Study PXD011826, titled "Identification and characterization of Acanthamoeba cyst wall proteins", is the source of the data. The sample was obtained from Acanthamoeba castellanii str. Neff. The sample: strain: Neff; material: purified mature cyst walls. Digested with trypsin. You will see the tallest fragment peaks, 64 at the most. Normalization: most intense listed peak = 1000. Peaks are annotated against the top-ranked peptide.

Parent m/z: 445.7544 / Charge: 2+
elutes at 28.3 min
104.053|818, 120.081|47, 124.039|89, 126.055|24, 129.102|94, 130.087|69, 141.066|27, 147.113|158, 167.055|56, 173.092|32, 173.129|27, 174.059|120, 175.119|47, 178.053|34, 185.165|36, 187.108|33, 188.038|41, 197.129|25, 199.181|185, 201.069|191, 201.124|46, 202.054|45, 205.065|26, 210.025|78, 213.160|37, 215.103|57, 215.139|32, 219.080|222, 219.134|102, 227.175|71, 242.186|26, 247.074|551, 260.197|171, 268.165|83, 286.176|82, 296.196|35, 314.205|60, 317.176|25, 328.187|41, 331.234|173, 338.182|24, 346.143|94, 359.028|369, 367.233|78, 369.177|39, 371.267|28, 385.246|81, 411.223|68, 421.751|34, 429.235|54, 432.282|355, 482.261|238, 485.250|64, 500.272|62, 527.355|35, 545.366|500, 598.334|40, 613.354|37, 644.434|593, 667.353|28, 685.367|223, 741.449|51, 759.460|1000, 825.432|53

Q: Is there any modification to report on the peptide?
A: No.

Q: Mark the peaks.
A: 147.113: y(1) +K | 260.197: y(2) +L | 331.234: y(3) +A | 432.282: y(4) +T | 545.366: y(5) +L | 644.434: y(6) +V | 759.460: y(7) +D | 247.074: b(2) +MD | 346.143: b(3) +V | 129.102: y(1)-H2O | 130.087: y(1)-NH3 | 242.186: y(2)-H2O | 314.205: y(3)-NH3 | 527.355: y(5)-H2O | 741.449: y(7)-H2O | 219.080: a(2) | 173.092: int TA | 185.165: int VL-CO | 187.108: int DV-CO | 197.129: int LT-H2O | 213.160: int VL | 215.103: int DV | 215.139: int LT | 268.165: int LTA-H2O | 286.176: int LTA | 328.187: int DVL | 385.246: int VLTA | 429.235: int DVLT | 104.053: M immonium

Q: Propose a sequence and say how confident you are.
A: MDVLTALK
Confidence: 99%
Alternatives: none

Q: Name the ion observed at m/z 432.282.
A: At m/z 432.282: y(4), corresponding to the last 4 residues (TALK), charge 1+.

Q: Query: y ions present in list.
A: y1, y2, y3, y4, y5, y6 and y7.